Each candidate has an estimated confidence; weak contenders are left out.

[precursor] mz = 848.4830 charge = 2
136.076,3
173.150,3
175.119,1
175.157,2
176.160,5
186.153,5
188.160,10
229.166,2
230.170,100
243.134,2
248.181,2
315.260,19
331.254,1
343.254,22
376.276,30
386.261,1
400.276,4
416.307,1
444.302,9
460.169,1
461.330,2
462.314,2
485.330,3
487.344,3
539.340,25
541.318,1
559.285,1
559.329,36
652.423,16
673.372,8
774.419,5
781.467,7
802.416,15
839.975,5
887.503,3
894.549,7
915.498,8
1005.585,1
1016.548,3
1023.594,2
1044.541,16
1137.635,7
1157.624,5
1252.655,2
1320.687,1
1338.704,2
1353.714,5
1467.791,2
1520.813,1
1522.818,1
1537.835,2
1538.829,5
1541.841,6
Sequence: (+229.16)-ITDNELELYK(+229.16)
Probability correct: 0.99
PTMs: a TMT 6/10/11-plex tag on the N-terminus and a TMT 6/10/11-plex tag on K10 | Matched intensity: 85% | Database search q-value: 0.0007 | Source protein: Solute carrier family 12 member 2 (Slc12a2, P55012) | Position in protein: 1127-1136 | Neutral mass: 1694.951 Da | Order taken from the database: none
Peak annotations:
136.076,immonium Y
230.170,whole tag
243.134,int EL
315.260,a1
343.254,b1
376.276,y1
416.307,a2
444.302,b2
460.169,int TDNE
539.340,y2
541.318,b3-H2O
559.329,b3
652.423,y3
673.372,b4
774.419,a5
781.467,y4
802.416,b5
839.975,parent-NH3++
887.503,a6
894.549,y5
915.498,b6
1005.585,y6-H2O
1016.548,a7
1023.594,y6
1044.541,b7
1137.635,y7
1157.624,b8
1252.655,y8
1320.687,b9
1353.714,y9

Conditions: The sample was prepared from Mus musculus. Experimental condition: strain: C57BL/6 background; material: tibialis anterior muscle; health: mixed: healthy and Duchenne muscular dystrophy models; time: 16 weeks of age; multiplexed genotypes: wild type, mdx, mdx52 (3 mice each); fraction: IEF fraction 28. Proteins were cut into peptides with trypsin. Instrument and fragmentation method: Q Exactive, HCD.